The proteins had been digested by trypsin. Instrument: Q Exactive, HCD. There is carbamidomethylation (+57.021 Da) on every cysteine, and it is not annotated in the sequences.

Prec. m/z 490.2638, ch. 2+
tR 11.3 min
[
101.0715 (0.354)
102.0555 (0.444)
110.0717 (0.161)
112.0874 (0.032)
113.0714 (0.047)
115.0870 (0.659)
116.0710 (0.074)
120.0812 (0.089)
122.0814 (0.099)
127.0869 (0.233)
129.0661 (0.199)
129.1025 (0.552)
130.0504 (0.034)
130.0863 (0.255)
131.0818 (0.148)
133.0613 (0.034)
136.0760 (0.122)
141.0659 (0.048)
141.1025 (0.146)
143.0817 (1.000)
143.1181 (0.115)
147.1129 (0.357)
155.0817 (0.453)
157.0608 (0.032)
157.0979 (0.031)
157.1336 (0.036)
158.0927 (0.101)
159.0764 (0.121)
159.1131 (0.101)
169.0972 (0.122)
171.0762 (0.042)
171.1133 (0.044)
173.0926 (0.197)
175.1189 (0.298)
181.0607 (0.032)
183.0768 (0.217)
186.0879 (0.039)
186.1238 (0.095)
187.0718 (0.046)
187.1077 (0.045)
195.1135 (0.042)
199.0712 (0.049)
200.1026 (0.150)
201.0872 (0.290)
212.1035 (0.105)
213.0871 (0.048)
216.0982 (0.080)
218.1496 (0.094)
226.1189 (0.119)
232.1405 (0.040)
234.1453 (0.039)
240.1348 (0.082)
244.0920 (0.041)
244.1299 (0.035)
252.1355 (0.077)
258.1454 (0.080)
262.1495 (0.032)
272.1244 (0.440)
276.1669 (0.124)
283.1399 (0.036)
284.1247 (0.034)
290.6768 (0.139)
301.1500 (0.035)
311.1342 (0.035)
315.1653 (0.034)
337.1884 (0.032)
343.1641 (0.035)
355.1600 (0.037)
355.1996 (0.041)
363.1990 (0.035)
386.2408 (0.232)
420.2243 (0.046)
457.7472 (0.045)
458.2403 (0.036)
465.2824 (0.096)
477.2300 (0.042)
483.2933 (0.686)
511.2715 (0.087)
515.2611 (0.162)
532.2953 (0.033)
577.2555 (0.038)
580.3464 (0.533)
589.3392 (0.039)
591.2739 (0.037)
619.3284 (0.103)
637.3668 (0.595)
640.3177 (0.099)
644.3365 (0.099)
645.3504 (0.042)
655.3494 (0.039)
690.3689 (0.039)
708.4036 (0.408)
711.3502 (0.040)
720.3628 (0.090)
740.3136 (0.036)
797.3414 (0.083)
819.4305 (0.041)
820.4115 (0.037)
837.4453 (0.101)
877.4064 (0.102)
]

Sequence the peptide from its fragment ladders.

Since the precursor at m/z 490.2638 has charge 2+, its neutral mass is 978.513 Da.

With water plus a proton (19.018) as the starting point, the y ladder from the C-terminus reads:
y1 147.1129: +128.0951 = K
y2 218.1496: +71.0367 = A
y4 386.2408: +168.0912 = a gap that could be A + P
y5 483.2933: +97.0525 = P
y6 580.3464: +97.0531 = P
y7 637.3668: +57.0204 = G
y8 708.4036: +71.0368 = A
y9 837.4453: +129.0417 = E
Remainder from the last y ion to MH+: 142.08 = perhaps A + A

b fragments, read from the N-terminus, starting with one proton (1.007):
b2 143.0817: +142.0744 = perhaps A + A
b3 272.1244: +129.0427 = E
b4 343.1641: +71.0397 = A

What the steps support is <142.0744>EAGPP<168.0912>AK; they leave the rest open.

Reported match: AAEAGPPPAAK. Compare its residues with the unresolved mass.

- AA: calculated 142.074, observed 142.0744
- PA: calculated 168.090, observed 168.0912
Calculated mass 978.513 Da; observed 978.513 Da.

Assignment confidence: secure
Annotated peaks: y1 at 147.1129, y2 at 218.1496, y4 at 386.2408, y5 at 483.2933, y6 at 580.3464, y6^2 at 290.6768, y7 at 637.3668, y8 at 708.4036, y9 at 837.4453, b2 at 143.0817, b3 at 272.1244, b4 at 343.1641, y1-H2O at 129.1025, y1-NH3 at 130.0863, y9-H2O at 819.4305, a2 at 115.0870, a3 at 244.1299, a4 at 315.1653, AG-CO internal at 101.0715, GP-CO internal at 127.0869, AG internal at 129.0661, PA-CO internal at 141.1025, GP internal at 155.0817, PA internal at 169.0972, AE-CO internal at 173.0926, AE-H2O internal at 183.0768, PP internal at 195.1135, AE internal at 201.0872, AGP internal at 226.1189, PAA internal at 240.1348, GPP internal at 252.1355, PPAA internal at 337.1884, EAGP internal at 355.1600, imm. E at 102.0555